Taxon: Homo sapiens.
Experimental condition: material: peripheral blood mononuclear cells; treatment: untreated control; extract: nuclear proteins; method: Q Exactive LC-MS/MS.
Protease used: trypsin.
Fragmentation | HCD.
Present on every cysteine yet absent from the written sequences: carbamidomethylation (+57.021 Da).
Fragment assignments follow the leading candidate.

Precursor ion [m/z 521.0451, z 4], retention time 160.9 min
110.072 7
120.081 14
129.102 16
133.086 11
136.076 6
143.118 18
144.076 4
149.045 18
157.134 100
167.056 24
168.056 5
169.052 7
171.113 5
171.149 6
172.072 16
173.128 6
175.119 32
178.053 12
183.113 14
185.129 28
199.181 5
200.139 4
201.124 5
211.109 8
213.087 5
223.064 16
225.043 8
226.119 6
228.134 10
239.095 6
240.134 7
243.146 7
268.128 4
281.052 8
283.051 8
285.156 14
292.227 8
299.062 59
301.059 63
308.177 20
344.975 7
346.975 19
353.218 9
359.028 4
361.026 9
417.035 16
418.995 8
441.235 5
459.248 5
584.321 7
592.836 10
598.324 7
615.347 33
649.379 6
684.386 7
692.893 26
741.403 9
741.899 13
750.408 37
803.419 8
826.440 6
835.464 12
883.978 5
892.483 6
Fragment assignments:
110.072 → immonium H
120.081 → immonium F
143.118 → internal GI-CO
144.076 → internal NG-CO
157.134 → a(2)
171.113 → internal GI
172.072 → internal NG
173.128 → internal SI-CO
175.119 → y(1)
183.113 → internal SI-H2O
185.129 → b(2)
200.139 → internal LN-CO
201.124 → internal SI
228.134 → internal LN
243.146 → internal NK
285.156 → internal LNG
308.177 → y(4)^2
441.235 → internal HFR
584.321 → b(16)^3
592.836 → y(9)^2
598.324 → y(4)-NH3
615.347 → y(4)
649.379 → y(10)^2
684.386 → y(11)-NH3^2
692.893 → y(11)^2
741.403 → y(12)-H2O^2
741.899 → y(12)-NH3^2
750.408 → y(12)^2
835.464 → y(14)^2
892.483 → y(15)^2
Top hit: AILNGIDSINKVLDHFRR
Estimated probability: 99%
Modifications: none
Formula: C92H153N29O26
Calculated mass: 2080.1542 Da
Mass error: -1.4 ppm
Bond coverage: 10 of 17
Protein: Structural maintenance of chromosomes protein 3 (SMC3, Q9UQE7)
Location: 504-521
Organism: Homo sapiens
Measured neutral mass: 2080.151 Da